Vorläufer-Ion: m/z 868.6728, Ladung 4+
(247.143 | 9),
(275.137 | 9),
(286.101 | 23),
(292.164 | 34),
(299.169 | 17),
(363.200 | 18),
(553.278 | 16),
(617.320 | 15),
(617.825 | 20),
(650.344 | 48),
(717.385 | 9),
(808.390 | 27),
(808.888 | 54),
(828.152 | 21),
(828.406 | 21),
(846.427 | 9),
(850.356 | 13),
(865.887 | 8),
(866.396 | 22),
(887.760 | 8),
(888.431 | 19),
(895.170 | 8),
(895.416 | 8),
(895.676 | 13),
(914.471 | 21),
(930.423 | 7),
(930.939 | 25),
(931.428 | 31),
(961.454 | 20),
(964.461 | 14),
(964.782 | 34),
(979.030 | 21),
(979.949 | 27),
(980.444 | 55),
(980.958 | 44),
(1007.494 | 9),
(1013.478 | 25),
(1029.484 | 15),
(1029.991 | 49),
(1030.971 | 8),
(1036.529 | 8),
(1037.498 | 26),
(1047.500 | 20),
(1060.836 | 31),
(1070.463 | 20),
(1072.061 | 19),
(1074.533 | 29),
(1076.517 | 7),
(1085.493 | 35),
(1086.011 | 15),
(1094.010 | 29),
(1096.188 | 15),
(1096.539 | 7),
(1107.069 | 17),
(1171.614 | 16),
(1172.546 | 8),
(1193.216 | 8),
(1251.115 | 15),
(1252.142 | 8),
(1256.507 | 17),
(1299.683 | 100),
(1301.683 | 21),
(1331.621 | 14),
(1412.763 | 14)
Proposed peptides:
  YKAAFTEC[Carbamidomethyl]C[Carbamidomethyl]QAADKAAC[Carbamidomethyl]LLPKLDELRDEGK, 90%
PTMs: carbamidomethylation on C8, carbamidomethylation on C9 and carbamidomethylation on C17
Chemical formula: C148H239N41O49S3
Precursor error: -0.3 ppm
Intensity explained: 31%
Protein match: Albumin (ALB, P02768)
Position in protein: 185-214
Species: Homo sapiens
Measured neutral mass: 3470.662 Da
Order taken from the database: Y1-K2, T6-E7, C9-Q10, A11-K14, A15-L18, P20-K21, L25-K30
Peak identities:
y11	1299.68
y11²⁺	650.34
b2	292.16
y28³⁺	1060.84
y9	1074.53
y26³⁺	1013.48
y16²⁺	914.47
y8	961.45
b3	363.20
y20²⁺	1107.07
y22²⁺	1251.12
y12	1412.76
y25³⁺	964.46
b2-NH3	275.14
y7	846.43
y6	717.39
y23³⁺	887.76

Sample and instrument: The biological material was derived from Homo sapiens. The sample: material: urine; method: MStern blot, Q Exactive, 75 min gradient, DDA. The proteins had been digested by trypsin. MS/MS fragmentation: HCD.